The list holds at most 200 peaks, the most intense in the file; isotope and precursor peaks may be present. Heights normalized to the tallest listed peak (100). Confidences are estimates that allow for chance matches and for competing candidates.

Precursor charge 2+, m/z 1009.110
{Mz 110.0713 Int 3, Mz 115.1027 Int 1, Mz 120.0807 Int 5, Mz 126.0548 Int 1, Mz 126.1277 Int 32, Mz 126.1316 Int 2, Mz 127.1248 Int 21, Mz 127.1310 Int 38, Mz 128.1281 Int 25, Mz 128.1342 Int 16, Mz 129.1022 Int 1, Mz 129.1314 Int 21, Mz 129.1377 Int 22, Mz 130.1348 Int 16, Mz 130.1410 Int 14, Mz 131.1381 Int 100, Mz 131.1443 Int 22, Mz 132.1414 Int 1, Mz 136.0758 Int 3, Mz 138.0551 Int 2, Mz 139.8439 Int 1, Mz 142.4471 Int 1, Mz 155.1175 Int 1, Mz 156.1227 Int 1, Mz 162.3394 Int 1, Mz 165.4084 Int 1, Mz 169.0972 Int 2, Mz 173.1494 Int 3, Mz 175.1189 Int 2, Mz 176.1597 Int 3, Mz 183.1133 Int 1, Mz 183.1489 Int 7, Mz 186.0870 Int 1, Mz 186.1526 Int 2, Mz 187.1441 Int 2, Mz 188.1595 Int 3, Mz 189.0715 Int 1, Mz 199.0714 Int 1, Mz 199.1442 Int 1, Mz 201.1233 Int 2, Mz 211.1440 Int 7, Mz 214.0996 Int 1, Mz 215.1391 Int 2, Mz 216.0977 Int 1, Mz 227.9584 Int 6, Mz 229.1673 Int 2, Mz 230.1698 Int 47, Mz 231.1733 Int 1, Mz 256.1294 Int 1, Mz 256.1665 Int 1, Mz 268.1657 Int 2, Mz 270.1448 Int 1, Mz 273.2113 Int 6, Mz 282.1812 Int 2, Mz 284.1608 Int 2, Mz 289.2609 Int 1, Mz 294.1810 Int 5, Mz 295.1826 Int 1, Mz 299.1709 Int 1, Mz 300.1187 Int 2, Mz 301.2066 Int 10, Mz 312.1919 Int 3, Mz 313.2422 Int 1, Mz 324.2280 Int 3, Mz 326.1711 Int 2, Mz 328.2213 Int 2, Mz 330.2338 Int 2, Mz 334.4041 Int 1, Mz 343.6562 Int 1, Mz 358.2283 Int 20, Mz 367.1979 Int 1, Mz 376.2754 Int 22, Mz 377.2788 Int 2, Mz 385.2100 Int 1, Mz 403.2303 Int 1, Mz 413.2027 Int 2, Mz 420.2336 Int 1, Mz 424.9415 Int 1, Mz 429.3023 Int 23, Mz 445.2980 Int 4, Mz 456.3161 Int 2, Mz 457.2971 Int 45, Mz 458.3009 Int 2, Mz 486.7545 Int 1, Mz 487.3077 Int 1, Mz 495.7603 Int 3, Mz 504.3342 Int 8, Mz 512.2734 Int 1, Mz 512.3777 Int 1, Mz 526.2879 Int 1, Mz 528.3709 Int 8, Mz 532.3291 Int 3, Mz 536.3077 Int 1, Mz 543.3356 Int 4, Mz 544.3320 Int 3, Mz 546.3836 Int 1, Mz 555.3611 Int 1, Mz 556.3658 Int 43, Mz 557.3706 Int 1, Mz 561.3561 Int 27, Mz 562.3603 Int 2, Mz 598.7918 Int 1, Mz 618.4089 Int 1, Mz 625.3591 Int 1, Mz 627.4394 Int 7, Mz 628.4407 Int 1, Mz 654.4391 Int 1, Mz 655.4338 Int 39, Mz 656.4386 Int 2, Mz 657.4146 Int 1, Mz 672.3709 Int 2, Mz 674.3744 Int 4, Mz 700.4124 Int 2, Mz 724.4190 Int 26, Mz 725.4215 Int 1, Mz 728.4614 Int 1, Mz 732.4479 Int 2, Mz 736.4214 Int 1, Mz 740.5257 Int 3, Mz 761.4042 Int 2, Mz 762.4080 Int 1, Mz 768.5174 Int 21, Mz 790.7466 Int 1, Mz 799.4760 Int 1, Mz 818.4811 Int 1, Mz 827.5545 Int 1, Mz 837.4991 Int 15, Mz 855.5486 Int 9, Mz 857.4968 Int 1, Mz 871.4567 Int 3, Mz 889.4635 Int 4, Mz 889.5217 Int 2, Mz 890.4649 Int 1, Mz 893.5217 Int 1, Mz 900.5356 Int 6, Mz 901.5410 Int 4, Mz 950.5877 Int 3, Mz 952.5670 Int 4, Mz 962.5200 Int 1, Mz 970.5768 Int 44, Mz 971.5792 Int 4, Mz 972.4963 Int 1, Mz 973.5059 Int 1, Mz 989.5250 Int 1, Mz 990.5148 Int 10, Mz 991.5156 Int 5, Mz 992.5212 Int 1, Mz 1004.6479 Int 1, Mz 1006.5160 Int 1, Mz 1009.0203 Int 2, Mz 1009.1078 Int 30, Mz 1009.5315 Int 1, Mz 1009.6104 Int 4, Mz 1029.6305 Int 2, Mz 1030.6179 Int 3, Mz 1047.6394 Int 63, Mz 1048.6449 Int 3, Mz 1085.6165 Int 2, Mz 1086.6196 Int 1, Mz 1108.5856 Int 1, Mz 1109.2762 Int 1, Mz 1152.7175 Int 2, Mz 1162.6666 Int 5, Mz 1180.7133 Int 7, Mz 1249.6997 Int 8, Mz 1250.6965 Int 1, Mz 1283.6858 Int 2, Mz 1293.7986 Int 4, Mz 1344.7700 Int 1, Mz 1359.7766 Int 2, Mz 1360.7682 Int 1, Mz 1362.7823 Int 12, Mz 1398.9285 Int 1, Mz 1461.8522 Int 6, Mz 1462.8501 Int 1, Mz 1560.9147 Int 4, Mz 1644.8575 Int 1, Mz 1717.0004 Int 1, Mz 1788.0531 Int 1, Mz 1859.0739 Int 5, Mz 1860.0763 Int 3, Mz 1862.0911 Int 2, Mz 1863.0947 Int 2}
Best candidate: (+229.16)-AGVVVLSDPLLYGQK(+229.16)
Conf.: 99%
Alternative assignments: n/a
Mods: a TMT 6/10/11-plex tag on the N-terminus and a TMT 6/10/11-plex tag on K15
Elemental formula: C88[13C]8H159N19[15N]2O25
Theoretical neutral mass: 2016.2025 Da
Cleavages seen: 14 of 14
Protein: Cytosol aminopeptidase (S-Lap7, Q500X4)
Precursor neutral mass: 2016.205 Da
Order taken from the database: none
Annotated peaks:
376.2754  y1
504.3342  y2
561.3561  y3
724.4190  y4
837.4991  y5
950.5877  y6
1047.6394  y7
1162.6666  y8
1249.6997  y9
625.3591  y9++
1362.7823  y10
1461.8522  y11
1560.9147  y12
1717.0004  y14
301.2066  b1
358.2283  b2
457.2971  b3
556.3658  b4
655.4338  b5
768.5174  b6
855.5486  b7
970.5768  b8
1180.7133  b10
1293.7986  b11
487.3077  y2-NH3
544.3320  y3-NH3
1030.6179  y7-NH3
1344.7700  y10-H2O
952.5670  b8-H2O
273.2113  a1
330.2338  a2
429.3023  a3
528.3709  a4
627.4394  a5
740.5257  a6
827.5545  a7
1152.7175  a10
1009.1078  prec++
183.1133  internal LS-H2O
183.1489  internal PL-CO
186.0870  internal GQ
199.1442  internal VV
201.1233  internal LS
211.1440  internal PL
256.1665  internal GVV
300.1187  internal SDP
324.2280  internal PLL
326.1711  internal DPL
413.2027  internal LSDP
672.3709  internal PLLYGQ
136.0758  imm Y
230.1698  whole tag
126.1277  tag reporter
126.1316  tag reporter
127.1248  tag reporter
127.1310  tag reporter
128.1281  tag reporter
128.1342  tag reporter
129.1314  tag reporter
129.1377  tag reporter
130.1348  tag reporter
130.1410  tag reporter
131.1381  tag reporter
131.1443  tag reporter
132.1414  tag reporter 13C
231.1733  whole tag 13C
377.2788  y1 13C
458.3009  b3 13C
557.3706  b4 13C
562.3603  y3 13C
628.4407  a5 13C
656.4386  b5 13C
725.4215  y4 13C
971.5792  b8 13C
1009.6104  prec++ 13C
1048.6449  y7 13C
1250.6965  y9 13C
1462.8501  y11 13C

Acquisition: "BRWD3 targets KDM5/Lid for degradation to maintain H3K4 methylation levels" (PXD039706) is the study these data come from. Organism: Drosophila melanogaster. Peptides were generated by digestion with trypsin. Mass spectrometer Orbitrap Fusion, fragmentation HCD.